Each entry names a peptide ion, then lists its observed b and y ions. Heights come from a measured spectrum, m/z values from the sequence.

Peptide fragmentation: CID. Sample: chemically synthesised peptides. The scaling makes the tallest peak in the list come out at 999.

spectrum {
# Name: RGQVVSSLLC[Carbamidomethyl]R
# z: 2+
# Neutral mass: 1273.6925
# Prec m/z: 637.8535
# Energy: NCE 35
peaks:
[214.1299, 38] <b2>
[314.1823, 72] <b6++>
[335.1496, 100] <y2>
[342.1884, 72] <b3>
[368.1945, 22] <y6++>
[414.2403, 176] <b8++>
[441.2568, 221] <b4>
[448.2337, 160] <y3>
[467.2629, 45] <y8++>
[531.2922, 136] <y9++>
[540.3253, 325] <b5>
[561.3177, 230] <y4>
[627.3573, 219] <b6>
[648.3497, 146] <y5>
[714.3893, 266] <b7>
[735.3818, 298] <y6>
[827.4734, 593] <b8>
[834.4502, 561] <y7>
[933.5186, 247] <y8>
[940.5574, 999] <b9>
[1061.5771, 256] <y9>
[1100.5881, 927] <b10>
[1118.5986, 841] <y10>
}

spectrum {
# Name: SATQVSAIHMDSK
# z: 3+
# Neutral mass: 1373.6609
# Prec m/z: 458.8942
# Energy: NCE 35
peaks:
[147.1128, 15] <y1>
[159.0764, 100] <b2>
[175.0895, 5] <y3++>
[234.1448, 738] <y2>
[240.6098, 2] <y4++>
[260.1241, 58] <b3>
[309.1392, 45] <y5++>
[349.1718, 10] <y3>
[365.6812, 15] <y6++>
[388.1827, 33] <b4>
[444.7158, 238] <y8++>
[480.2122, 51] <y4>
[487.2511, 52] <b5>
[494.2500, 380] <y9++>
[558.2793, 218] <y10++>
[571.2690, 238] <b11++>
[574.2831, 23] <b6>
[608.8032, 999] <y11++>
[614.7850, 29] <b12++>
[617.2712, 45] <y5>
[644.3217, 47] <y12++>
[645.3203, 12] <b7>
[730.3552, 9] <y6>
[758.4043, 9] <b8>
[801.3923, 4] <y7>
[888.4244, 9] <y8>
[895.4632, 1] <b9>
[987.4928, 8] <y9>
}

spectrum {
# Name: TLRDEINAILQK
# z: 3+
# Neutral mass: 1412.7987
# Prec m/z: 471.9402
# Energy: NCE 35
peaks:
[147.1128, 27] <y1>
[186.1237, 42] <b3++>
[215.1390, 47] <b2>
[243.6372, 34] <b4++>
[251.1734, 61] <y4++>
[275.1714, 64] <y2>
[286.6920, 39] <y5++>
[308.1585, 42] <b5++>
[343.7134, 508] <y6++>
[364.7005, 558] <b6++>
[371.2401, 24] <b3>
[388.2554, 860] <y3>
[400.2554, 96] <y7++>
[421.7220, 375] <b7++>
[457.2405, 522] <b8++>
[464.7767, 2] <y8++>
[486.2671, 28] <b4>
[501.3395, 630] <y4>
[513.7825, 290] <b9++>
[522.2902, 15] <y9++>
[570.3246, 87] <b10++>
[572.3766, 595] <y5>
[600.3408, 317] <y10++>
[615.3097, 311] <b5>
[634.3539, 120] <b11++>
[656.8828, 19] <y11++>
[686.4196, 999] <y6>
[728.3937, 411] <b6>
[799.5036, 13] <y7>
[842.4366, 45] <b7>
[913.4738, 97] <b8>
[928.5462, 2] <y8>
[1026.5579, 31] <b9>
[1139.6418, 3] <b10>
}

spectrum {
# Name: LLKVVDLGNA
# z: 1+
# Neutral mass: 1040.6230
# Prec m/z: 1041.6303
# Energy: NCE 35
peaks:
[355.2704, 55] <b3>
[374.2034, 9] <y4>
[454.3388, 264] <b4>
[489.2303, 10] <y5>
[553.4072, 405] <b5>
[588.2988, 66] <y6>
[668.4341, 550] <b6>
[687.3672, 31] <y7>
[781.5182, 999] <b7>
[815.4622, 206] <y8>
[838.5397, 454] <b8>
[928.5462, 23] <y9>
[952.5826, 623] <b9>
}

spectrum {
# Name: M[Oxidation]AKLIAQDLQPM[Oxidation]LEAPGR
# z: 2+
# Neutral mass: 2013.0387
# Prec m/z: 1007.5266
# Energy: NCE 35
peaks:
[329.1932, 92] <y3>
[347.1747, 12] <b3>
[400.2303, 154] <y4>
[460.2588, 76] <b4>
[529.2729, 47] <y5>
[564.2975, 3] <y10++>
[573.3429, 110] <b5>
[613.3341, 6] <b11++>
[642.3569, 61] <y6>
[644.3800, 69] <b6>
[686.8518, 18] <b12++>
[721.3588, 12] <y13++>
[743.3939, 16] <b13++>
[772.4386, 86] <b7>
[789.3923, 45] <y7>
[834.4429, 20] <y15++>
[843.4337, 27] <b15++>
[886.4451, 999] <y8>
[887.4655, 343] <b8>
[898.4904, 170] <y16++>
[920.4708, 32] <b17++>
[1000.5496, 17] <b9>
[1014.5037, 95] <y9>
[1127.5878, 327] <y10>
[1128.6082, 611] <b10>
[1225.6609, 12] <b11>
[1242.6147, 187] <y11>
[1370.6732, 182] <y12>
[1372.6963, 56] <b12>
[1441.7104, 364] <y13>
[1485.7804, 56] <b13>
[1554.7944, 185] <y14>
[1614.8230, 104] <b14>
[1667.8785, 123] <y15>
[1685.8601, 180] <b15>
[1782.9128, 3] <b16>
[1795.9735, 4] <y16>
[1839.9343, 22] <b17>
}